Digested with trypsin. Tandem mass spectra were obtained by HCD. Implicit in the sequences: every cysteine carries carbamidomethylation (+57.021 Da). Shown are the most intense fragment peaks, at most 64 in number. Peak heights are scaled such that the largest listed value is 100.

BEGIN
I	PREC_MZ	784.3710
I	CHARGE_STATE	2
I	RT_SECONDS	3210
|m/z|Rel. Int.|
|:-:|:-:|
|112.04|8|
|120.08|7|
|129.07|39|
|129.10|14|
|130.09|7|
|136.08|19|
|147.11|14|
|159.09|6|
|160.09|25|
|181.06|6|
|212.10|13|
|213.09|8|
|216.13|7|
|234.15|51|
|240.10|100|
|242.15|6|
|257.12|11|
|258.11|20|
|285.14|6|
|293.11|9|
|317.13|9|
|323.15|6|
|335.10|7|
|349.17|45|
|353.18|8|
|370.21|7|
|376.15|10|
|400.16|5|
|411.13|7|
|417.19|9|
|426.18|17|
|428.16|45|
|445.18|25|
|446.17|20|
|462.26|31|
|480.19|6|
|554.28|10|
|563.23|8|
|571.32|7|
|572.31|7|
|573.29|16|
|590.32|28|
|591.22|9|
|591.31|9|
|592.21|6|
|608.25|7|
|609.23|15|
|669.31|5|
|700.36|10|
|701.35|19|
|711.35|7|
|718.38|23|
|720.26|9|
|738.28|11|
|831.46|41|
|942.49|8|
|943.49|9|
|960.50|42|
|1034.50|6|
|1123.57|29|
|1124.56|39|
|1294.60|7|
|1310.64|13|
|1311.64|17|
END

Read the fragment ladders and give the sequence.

Precursor at m/z 784.3710 and 2+, hence neutral mass 1566.727 Da.

y series, C-terminal residue first, counted from water plus a proton (19.018):
y1 147.11: +128.09 = K
y2 234.15: +87.04 = S
y3 349.17: +115.02 = D
y4 462.26: +113.09 = L/I
y5 590.32: +128.06 = Q
y6 718.38: +128.06 = Q
y7 831.46: +113.08 = L/I
y8 960.50: +129.04 = E
y9 1123.57: +163.07 = Y
Delta (MH+ - last y): 444.16 = residues left unassigned

b series, read from the N-terminus, starting from a proton (1.007):
b? 445.18: +444.17 = residues left unassigned
b? 608.25: +163.07 = Y

Sequence with mass gaps: <gap 444.17>YELQQLDSK. L = Leu or Ile.

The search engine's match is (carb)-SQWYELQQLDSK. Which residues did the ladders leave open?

444.17 Da is (carb)-SQW, whose residues add up to 444.176.
The peptide's calculated mass is 1566.731 Da.

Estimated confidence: highly likely, 90%
Peak labels: 129.10 = y1-H2O | 130.09 = y1-NH3 | 136.08 = immonium Y | 147.11 = y1 | 159.09 = immonium W | 216.13 = y2-H2O | 234.15 = y2 | 242.15 = int(LQ) | 257.12 = int(QQ) | 293.11 = int(YE) | 349.17 = y3 | 370.21 = int(LQQ) | 417.19 = a3 | 428.16 = b3-NH3 | 445.18 = b3 | 462.26 = y4 | 572.31 = y5-H2O | 573.29 = y5-NH3 | 590.32 = y5 | 591.22 = b4-NH3 | 608.25 = b4 | 700.36 = y6-H2O | 701.35 = y6-NH3 | 718.38 = y6 | 720.26 = b5-NH3 | 831.46 = y7 | 942.49 = y8-H2O | 943.49 = y8-H2O isotope | 960.50 = y8 | 1123.57 = y9 | 1124.56 = y9 isotope